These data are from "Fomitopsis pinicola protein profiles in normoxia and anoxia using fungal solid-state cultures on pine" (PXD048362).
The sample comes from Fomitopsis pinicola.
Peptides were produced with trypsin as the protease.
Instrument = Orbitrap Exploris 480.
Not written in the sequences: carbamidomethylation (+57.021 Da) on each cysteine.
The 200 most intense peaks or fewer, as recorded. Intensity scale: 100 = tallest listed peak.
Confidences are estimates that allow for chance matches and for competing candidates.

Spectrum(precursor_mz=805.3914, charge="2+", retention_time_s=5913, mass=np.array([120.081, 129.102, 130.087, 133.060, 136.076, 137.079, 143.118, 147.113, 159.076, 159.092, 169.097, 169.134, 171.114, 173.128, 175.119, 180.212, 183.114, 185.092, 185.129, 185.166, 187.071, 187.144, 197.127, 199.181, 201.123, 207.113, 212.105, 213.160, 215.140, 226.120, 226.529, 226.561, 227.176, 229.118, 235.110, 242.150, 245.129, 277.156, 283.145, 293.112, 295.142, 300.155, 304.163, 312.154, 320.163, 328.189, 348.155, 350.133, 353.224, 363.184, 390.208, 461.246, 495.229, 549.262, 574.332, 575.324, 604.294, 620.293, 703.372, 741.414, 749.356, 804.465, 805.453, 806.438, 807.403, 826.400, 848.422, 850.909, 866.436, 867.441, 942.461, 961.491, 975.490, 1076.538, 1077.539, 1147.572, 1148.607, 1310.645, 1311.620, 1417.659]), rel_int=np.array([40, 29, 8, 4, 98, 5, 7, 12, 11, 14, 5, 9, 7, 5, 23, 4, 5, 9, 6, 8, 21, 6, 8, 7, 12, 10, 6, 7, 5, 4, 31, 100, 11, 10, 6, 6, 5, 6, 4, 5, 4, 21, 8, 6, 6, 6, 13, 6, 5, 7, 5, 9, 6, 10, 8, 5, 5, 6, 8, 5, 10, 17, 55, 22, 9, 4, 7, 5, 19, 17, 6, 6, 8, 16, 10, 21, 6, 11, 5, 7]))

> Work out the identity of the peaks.
y1 +K = 147.113; y3 +SE = 363.184; y4 +W = 549.262; y5 +A = 620.293; y6 +E = 749.356; y7 +V = 848.422; y8 +L = 961.491; y9 +D = 1076.538; y10 +A = 1147.572; y11 +Y = 1310.645; b2 +DA = 187.071; b3 +L = 300.155; y1-H2O = 129.102; y1-NH3 = 130.087; a2 = 159.076; int DLV = 328.189; int YAD = 350.133; imm Y = 136.076; imm W = 159.092; imm Y M+1 = 137.079; y9 M+1 = 1077.539

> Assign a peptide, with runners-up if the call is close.
DALYADLVEAWSEK
Confidence: secure

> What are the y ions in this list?
y1, y3, y4, y5, y6, y7, y8, y9, y10 and y11.

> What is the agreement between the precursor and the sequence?
With a calculated m/z of 805.3909, the error comes to +0.7 ppm.

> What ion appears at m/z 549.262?
The identity of the m/z 549.262 peak is y4: the last 4 residues (WSEK), charge 1+.

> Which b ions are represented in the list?
b2 and b3.